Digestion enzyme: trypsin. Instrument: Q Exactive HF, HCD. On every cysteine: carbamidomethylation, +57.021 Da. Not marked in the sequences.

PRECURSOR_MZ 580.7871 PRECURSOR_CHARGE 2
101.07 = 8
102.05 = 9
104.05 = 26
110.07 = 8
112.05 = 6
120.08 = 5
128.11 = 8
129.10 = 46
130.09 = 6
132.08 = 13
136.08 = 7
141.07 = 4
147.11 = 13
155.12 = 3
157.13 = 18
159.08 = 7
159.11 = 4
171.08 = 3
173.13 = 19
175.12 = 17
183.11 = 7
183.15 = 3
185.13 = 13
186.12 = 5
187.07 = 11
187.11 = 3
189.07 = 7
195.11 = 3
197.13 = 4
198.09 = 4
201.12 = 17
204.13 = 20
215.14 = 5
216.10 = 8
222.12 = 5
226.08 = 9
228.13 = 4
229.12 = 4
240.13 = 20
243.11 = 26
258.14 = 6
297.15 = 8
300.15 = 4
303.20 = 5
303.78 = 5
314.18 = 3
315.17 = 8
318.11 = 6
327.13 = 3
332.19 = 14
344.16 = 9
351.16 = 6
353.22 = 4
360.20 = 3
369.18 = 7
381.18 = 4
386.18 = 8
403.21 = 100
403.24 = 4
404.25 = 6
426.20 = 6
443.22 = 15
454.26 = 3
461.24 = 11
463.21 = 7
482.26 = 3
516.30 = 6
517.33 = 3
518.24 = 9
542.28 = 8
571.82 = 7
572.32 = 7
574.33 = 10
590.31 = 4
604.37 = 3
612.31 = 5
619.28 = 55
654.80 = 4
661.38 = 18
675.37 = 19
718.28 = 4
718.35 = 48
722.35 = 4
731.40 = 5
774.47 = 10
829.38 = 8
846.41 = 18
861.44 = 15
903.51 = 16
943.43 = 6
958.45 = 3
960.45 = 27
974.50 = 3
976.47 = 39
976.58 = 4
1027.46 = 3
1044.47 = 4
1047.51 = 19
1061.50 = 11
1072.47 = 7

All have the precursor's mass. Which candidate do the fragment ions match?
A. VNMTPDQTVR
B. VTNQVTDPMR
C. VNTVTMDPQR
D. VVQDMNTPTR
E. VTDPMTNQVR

VTNQVTDPMR, candidate B. The b and y ions that match come to 2 for A, 11 for B, 4 for C, 2 for D and 4 for E.

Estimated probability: 99%
Explained peaks: 101.07 imm(Q); 104.05 imm(M); 173.13 a2+; 175.12 y1+; 183.11 b2-H2O+; 201.12 b2+; 297.15 b3-H2O+; 315.17 b3+; 344.16 int. TNQ; 351.16 y6-NH3++; 386.18 y3-NH3+; 403.21 y3+; 426.20 b4-NH3+; 443.22 b4+; 518.24 y4+; 619.28 y5+; 718.35 y6+; 829.38 y7-NH3+; 846.41 y7+; 943.43 y8-NH3+; 960.45 y8+; 1044.47 y9-NH3+; 1061.50 y9+